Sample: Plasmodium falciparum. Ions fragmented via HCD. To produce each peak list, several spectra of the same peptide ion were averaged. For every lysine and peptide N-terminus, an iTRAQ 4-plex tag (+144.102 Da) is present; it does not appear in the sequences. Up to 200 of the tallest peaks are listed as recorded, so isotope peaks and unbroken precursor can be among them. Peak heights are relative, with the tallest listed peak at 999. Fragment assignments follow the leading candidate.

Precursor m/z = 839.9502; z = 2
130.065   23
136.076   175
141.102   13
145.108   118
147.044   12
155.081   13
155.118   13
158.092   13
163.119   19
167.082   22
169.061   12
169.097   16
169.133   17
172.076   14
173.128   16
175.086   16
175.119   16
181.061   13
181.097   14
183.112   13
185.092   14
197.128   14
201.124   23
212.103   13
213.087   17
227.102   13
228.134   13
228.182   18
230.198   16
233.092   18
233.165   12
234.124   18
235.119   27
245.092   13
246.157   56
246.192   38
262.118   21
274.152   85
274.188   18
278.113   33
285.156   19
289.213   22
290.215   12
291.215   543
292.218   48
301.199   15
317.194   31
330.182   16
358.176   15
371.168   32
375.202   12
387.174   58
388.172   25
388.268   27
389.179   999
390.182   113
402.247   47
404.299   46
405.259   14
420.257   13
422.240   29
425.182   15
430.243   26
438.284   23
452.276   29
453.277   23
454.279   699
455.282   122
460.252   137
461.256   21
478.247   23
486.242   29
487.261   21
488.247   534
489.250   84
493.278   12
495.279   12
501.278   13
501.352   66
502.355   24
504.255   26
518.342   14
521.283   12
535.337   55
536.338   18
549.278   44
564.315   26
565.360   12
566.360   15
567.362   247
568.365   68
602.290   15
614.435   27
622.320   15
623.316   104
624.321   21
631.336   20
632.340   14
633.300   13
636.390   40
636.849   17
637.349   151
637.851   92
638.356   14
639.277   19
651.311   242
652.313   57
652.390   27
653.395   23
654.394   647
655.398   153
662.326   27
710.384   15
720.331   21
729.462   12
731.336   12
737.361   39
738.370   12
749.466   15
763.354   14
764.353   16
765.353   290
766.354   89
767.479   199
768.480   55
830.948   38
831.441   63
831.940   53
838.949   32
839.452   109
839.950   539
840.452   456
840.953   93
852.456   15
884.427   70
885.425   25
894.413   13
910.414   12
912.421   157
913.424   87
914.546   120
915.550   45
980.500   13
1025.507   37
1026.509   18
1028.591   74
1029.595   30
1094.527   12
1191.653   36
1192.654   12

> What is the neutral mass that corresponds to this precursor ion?
Evaluating 2 × (m/z − 1.00728) gives 1677.886 Da.

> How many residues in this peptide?
11 residues in total.

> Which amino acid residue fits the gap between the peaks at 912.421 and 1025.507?
The spacing of 113.086 matches leucine or isoleucine (L/I), whose residue mass is 113.084.

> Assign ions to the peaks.
291.22 y1 +K; 454.28 y2 +Y; 567.36 y3 +L; 654.39 y4 +S; 767.48 y5 +I; 914.55 y6 +F; 1028.59 y7 +N; 1191.65 y8 +Y; 274.15 b1 +E; 389.18 b2 +D; 488.25 b3 +V; 651.31 b4 +Y; 765.35 b5 +N; 912.42 b6 +F; 1025.51 b7 +I; 274.19 y1-NH3; 636.39 y4-H2O; 749.47 y5-H2O; 371.17 b2-H2O; 633.30 b4-H2O; 894.41 b6-H2O; 1094.53 b8-H2O; 246.16 a1; 460.25 a3; 623.32 a4; 737.36 a5; 884.43 a6; 830.95 precursor-H2O 2+; 831.44 precursor-NH3 2+; 839.95 precursor 2+; 173.13 int. IS-CO; 183.11 int. IS-H2O; 201.12 int. IS; 234.12 int. NF-CO; 262.12 int. NF; 278.11 int. YN; 375.20 int. NFI; 425.18 int. YNF; 136.08 immonium Y; 145.11 tag ion; 292.22 y1 isotope; 390.18 b2 isotope; 455.28 y2 isotope; 461.26 a3 isotope; 489.25 b3 isotope; 568.37 y3 isotope; 624.32 a4 isotope; 652.31 b4 isotope; 655.40 y4 isotope; 738.37 a5 isotope; 766.35 b5 isotope; 768.48 y5 isotope; 831.94 precursor-NH3 2+ isotope; 840.45 precursor 2+ isotope; 840.95 precursor 2+ 2nd isotope; 885.43 a6 isotope; 913.42 b6 isotope; 915.55 y6 isotope; 1026.51 b7 isotope; 1029.60 y7 isotope; 1192.65 y8 isotope

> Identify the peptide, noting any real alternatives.
EDVYNFISLYK
P(correct): 0.99
Alternative assignments: nothing close